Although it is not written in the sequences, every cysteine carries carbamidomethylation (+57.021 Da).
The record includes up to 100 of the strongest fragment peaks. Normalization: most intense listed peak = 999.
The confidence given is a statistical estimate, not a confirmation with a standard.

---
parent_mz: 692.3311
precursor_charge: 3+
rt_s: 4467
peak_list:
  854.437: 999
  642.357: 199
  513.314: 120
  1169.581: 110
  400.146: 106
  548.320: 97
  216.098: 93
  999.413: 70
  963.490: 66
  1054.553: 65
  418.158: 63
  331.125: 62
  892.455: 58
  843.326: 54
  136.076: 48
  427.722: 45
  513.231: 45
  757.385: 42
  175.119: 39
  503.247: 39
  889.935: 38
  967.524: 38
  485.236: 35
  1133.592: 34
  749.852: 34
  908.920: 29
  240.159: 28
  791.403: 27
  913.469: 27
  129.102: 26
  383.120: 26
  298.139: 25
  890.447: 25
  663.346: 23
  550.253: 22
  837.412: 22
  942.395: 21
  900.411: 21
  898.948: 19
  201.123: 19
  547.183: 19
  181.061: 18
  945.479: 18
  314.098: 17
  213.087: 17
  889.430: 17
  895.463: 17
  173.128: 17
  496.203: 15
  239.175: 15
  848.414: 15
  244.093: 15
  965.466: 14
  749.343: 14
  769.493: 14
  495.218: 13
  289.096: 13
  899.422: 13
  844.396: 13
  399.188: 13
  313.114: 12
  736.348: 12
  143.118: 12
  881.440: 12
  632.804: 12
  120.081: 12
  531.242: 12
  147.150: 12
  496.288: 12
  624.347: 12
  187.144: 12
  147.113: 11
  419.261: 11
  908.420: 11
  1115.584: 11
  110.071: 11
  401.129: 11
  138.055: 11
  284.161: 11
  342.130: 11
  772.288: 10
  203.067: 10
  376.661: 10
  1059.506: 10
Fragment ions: y1 +R 175.119, y4 +PYL 548.320, y5 +D 663.346, y6 +Q 791.403, y7 +T 892.455, y8 +A 963.490, y10 +GI 1133.592, b6 772.288, b7 +A 843.326, b8 +V 942.395, b9 +G 999.413, y8-H2O 945.479, y10-H2O 1115.584, imm H 110.071, imm Y 136.076
Proposed sequence: CHLNSCAVGIATQDPYLR
Confidence: confident
Other contenders: n/a
Molecular formula: C87H139N27O28S2; Bonds covered: 10 of 17; Protein: Glutamate synthase [NADH] (GLT1, Q12680); Residues: 1191-1208; Protein's organism: Saccharomyces cerevisiae; Measured neutral mass: 2073.971 Da

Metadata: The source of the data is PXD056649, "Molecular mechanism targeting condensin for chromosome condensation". Taxon: Saccharomyces cerevisiae. Crosslinking mass spectrometry of recombinant budding yeast proteins to map how the shugoshin Sgo1 binds the condensin subunit Ycg1. Full-length Sgo1 with the condensin holo-complex, and an Sgo1 fragment (350-590) with a Ycg1-Brn1 subcomplex, were crosslinked with BS3 or EDC and the crosslinked bands were digested and analysed. Sample details: material: recombinant full-length Sgo1 with condensin holo-complex; treatment: BS3 crosslinking; extract: gel band, GluC then trypsin digest. Proteins were digested with trypsin. The instrument in this experiment was Orbitrap Fusion Lumos.